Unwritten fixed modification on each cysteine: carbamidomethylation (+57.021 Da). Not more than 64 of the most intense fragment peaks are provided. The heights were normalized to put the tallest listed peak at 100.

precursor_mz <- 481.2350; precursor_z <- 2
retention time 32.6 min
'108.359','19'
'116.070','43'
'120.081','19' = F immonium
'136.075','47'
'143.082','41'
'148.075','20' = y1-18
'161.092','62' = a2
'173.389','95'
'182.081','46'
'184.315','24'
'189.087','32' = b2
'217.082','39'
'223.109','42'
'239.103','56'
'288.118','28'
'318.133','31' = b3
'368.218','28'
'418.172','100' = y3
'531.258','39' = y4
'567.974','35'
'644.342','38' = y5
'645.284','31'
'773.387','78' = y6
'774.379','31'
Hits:
- STELLHDF	98%
Calculated mass: 960.4553 Da; Error: +0.2 ppm; Matched intensity: 41%; Bond coverage: 4 of 7; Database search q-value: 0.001; Organism: Ferrimicrobium acidiphilum; Precursor neutral mass: 960.455 Da; Stretches of unproven order: S1-T2, H6-F8

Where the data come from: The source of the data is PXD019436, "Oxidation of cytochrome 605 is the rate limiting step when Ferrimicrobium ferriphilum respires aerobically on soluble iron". Sample organism: Ferrimicrobium acidiphilum DSM 19497. Sample conditions: run type: fraction series; strain: DSM 19497; material: cells; fraction: basic reverse phase fraction 05. The peptides result from digestion with trypsin. Instrument and fragmentation method: Orbitrap Fusion, HCD.